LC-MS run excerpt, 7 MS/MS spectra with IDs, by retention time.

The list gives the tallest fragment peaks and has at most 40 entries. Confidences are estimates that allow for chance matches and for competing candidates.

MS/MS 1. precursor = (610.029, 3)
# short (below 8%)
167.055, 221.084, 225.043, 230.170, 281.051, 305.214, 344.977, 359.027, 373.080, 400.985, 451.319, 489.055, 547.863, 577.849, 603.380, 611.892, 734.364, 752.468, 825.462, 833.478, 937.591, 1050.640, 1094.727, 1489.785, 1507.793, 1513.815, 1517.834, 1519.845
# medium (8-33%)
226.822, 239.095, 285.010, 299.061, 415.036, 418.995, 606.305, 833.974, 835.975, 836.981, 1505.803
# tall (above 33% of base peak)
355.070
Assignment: [TMTpro]-GEDQPNK[TMTpro]K[TMTpro]
Conf.: 90%
Modifications: a TMTpro tag on the N-terminus, a TMTpro tag on K7 and a TMTpro tag on K8; Theoretical neutral mass: 1827.0672 Da; Observed mass: 1827.065 Da
Peaks accounted for: 451.319 [y1], 1094.727 [y4], 547.863 [y4++], 611.892 [y5++], 606.305 [b3], 734.364 [b4], 603.380 [y5-NH3++], 305.214 [intact tag]

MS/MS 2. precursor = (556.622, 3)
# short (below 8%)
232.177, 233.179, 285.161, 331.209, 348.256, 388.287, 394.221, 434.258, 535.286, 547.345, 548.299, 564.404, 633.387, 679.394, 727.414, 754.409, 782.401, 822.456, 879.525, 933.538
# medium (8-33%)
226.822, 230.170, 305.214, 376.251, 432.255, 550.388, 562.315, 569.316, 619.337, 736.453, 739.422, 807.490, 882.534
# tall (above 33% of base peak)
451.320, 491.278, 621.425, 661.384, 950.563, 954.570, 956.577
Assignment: [TMTpro]-EQGYM[Oxidation]GLHTVGR
Conf.: 90%
Modifications: a TMTpro tag on the N-terminus and oxidation on M5; Theoretical neutral mass: 1666.8422 Da; Observed mass: 1666.844 Da
Peaks accounted for: 331.209 [y3], 432.255 [y4], 569.316 [y5], 285.161 [y5++], 739.422 [y7], 434.258 [b1], 562.315 [b2], 619.337 [b3], 782.401 [b4], 822.456 [y8-CH4SO], 754.409 [a4], 535.286 [prec-CH4SO+++], 305.214 [intact tag]

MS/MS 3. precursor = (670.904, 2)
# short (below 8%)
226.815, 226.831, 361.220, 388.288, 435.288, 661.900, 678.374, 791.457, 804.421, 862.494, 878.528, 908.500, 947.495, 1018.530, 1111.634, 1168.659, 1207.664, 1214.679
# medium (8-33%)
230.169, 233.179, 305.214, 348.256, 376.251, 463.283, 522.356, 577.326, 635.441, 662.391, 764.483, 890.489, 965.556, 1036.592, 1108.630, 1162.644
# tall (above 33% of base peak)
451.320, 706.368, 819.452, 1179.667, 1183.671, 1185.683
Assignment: [TMTpro]-ASNELAK[TMTpro]
Conf.: 99%
Modifications: a TMTpro tag on the N-terminus and a TMTpro tag on K7; Theoretical neutral mass: 1339.7957 Da; Observed mass: 1339.793 Da
Peaks accounted for: 451.320 [y1], 522.356 [y2], 635.441 [y3], 764.483 [y4], 878.528 [y5], 965.556 [y6], 376.251 [b1], 463.283 [b2], 577.326 [b3], 706.368 [b4], 819.452 [b5], 890.489 [b6], 348.256 [a1], 435.288 [a2], 678.374 [a4], 791.457 [a5], 862.494 [a6], 661.900 [prec-H2O++], 662.391 [prec-NH3++], 305.214 [intact tag]

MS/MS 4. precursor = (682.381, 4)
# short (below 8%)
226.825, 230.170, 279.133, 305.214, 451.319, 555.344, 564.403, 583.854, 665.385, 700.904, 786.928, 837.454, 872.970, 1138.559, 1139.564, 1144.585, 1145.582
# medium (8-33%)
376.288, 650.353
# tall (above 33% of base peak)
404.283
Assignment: [TMTpro]-EGSVK[TMTpro]GYAGDTATTSEIK[TMTpro]
Conf.: 90%
Modifications: a TMTpro tag on the N-terminus, a TMTpro tag on K5 and a TMTpro tag on K18; Theoretical neutral mass: 2725.4956 Da; Observed mass: 2725.495 Da
Peaks accounted for: 451.319 [y1], 564.403 [y2], 555.344 [b5++], 583.854 [b6++], 665.385 [b7++], 700.904 [b8++], 786.928 [b10++], 837.454 [b11++], 872.970 [b12++], 305.214 [intact tag]

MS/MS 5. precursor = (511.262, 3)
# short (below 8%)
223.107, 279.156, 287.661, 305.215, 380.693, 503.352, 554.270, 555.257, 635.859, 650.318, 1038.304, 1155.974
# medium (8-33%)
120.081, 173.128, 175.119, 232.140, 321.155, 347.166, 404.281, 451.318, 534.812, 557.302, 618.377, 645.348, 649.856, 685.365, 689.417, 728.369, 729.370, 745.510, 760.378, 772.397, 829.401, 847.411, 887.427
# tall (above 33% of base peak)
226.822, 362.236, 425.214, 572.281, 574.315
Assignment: [TMTpro]-GPDADSLFSYR
Conf.: 99%
Modifications: a TMTpro tag on the N-terminus; Theoretical neutral mass: 1530.7639 Da; Observed mass: 1530.764 Da
Peaks accounted for: 175.119 [y1], 425.214 [y3], 572.281 [y4], 685.365 [y5], 772.397 [y6], 887.427 [y7], 362.236 [b1], 574.315 [b3], 645.348 [b4], 760.378 [b5], 847.411 [b6], 321.155 [y2-NH3], 554.270 [y4-H2O], 555.257 [y4-NH3], 829.401 [b6-H2O], 120.081 [F immonium], 305.215 [intact tag]
Looks chimeric with: [TMTpro]-VVDALGNPIDGR [z=3] - 232.140 [y2], 347.166 [y3], 503.352 [b2], 557.302 [y5], 618.377 [b3], 689.417 [b4], 728.369 [y7]

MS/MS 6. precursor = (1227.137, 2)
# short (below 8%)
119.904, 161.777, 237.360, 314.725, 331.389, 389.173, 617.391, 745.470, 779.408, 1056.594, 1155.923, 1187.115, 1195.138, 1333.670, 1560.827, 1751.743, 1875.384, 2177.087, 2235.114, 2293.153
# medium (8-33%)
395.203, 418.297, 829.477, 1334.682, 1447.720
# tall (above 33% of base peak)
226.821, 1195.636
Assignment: [TMTpro]-LAQM[Oxidation]EINPGGTLELGVDYGR
Conf.: 90%
Modifications: a TMTpro tag on the N-terminus and oxidation on M4; Theoretical neutral mass: 2452.2593 Da; Observed mass: 2452.259 Da
Peaks accounted for: 395.203 [y3], 779.408 [y7], 1333.670 [y13], 1447.720 [y14], 1560.827 [y15], 418.297 [b1], 617.391 [b3], 829.477 [b5-CH4SO], 1056.594 [b7-CH4SO], 1195.138 [prec-CH4SO++], 1334.682 [y13 isotope]

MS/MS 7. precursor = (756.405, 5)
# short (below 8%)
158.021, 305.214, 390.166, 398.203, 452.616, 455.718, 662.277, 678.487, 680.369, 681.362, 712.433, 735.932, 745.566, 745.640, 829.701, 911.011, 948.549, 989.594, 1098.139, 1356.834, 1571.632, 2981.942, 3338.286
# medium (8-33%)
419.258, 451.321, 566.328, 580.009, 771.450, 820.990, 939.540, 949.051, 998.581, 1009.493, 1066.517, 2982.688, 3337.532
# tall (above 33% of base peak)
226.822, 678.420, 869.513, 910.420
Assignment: [TMTpro]-NFNDDVGPYEQSLVGTPVADPNK[TMTpro]PLEVVR
Conf.: 99%
Modifications: a TMTpro tag on the N-terminus and a TMTpro tag on K23; Theoretical neutral mass: 3776.9870 Da; Observed mass: 3776.989 Da
Peaks accounted for: 712.433 [y6], 678.420 [y9++], 452.616 [y9+++], 735.932 [y10++], 771.450 [y11++], 820.990 [y12++], 869.513 [y13++], 580.009 [y13+++], 948.549 [y15++], 1098.139 [y18++], 419.258 [b1], 566.328 [b2], 680.369 [b3], 910.420 [b5], 1009.493 [b6], 1066.517 [b7], 939.540 [y15-H2O++], 390.166 [int PYE], 305.214 [intact tag], 949.051 [y15++ isotope]

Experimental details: enzyme=trypsin. Acquisition was done on Orbitrap Fusion Lumos.